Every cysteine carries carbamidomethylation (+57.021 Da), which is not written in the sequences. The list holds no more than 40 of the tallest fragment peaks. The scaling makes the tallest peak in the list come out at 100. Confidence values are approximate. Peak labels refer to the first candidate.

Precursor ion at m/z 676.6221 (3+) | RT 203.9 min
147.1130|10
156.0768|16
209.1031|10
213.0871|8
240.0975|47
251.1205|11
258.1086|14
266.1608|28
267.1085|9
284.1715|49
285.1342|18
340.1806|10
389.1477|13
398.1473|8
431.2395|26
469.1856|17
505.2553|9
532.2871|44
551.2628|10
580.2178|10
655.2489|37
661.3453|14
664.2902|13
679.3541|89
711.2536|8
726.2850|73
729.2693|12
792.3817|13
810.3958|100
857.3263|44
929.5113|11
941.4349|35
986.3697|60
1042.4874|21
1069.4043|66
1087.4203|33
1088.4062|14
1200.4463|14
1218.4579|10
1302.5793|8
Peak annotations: y1 = 147.1130, y2 = 284.1715, y3 = 431.2395, y4 = 532.2871, y5 = 679.3541, y5²⁺ = 340.1806, y6 = 810.3958, y7 = 941.4349, y8 = 1042.4874, y10 = 1302.5793, b2 = 258.1086, b3 = 389.1477, b5 = 655.2489, b6 = 726.2850, b7 = 857.3263, b8 = 986.3697, b9 = 1087.4203, b10 = 1218.4579, y2-H2O = 266.1608, y5-H2O = 661.3453, y6-H2O = 792.3817, b2-H2O = 240.0975, b9-H2O = 1069.4043, b10-H2O = 1200.4463, int. HA = 209.1031, int. EH = 267.1085, int. FH = 285.1342, int. MEH = 398.1473, int. MEHA = 469.1856
Peptide: (+42.01)-SQMEHAMETMMFTFHK
Certainty: 99%
Close rivals: none in contention
Theoretical neutral mass: 2026.8409 Da | Mass error: +1.7 ppm | Bond coverage: 13 of 15 | Protein match: Protein S100-A10 (S100A10, P60903) | Protein positions: 3-18 | Measured neutral mass: 2026.844 Da

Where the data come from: Taxonomy: Homo sapiens. The sample: strain: LoVo. MS/MS fragmentation: HCD.